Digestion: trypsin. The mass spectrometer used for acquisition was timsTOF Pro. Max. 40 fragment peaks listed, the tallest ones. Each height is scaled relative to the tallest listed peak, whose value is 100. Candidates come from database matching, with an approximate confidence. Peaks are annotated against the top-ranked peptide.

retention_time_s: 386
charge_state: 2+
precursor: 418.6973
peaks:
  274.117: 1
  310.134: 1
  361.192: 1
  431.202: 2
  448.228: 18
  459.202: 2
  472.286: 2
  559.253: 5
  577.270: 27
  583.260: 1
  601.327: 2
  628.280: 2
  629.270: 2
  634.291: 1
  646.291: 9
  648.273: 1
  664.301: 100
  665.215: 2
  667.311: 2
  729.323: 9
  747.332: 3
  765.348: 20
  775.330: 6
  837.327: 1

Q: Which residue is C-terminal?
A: R (arginine).

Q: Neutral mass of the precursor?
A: Mass (neutral) 835.380 Da, computed as (m/z − 1.00728) × 2.

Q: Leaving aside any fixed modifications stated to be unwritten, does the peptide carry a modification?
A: No, none.

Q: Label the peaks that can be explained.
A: 664.30 -> y5, 577.27 -> y4, 765.35 -> y6, 448.23 -> y3, 646.29 -> y5-18, 747.33 -> y6-18, 431.20 -> y3-17, 361.19 -> y2, 274.12 -> SW internal

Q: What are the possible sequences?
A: ATSESWR
Estimated confidence: 99%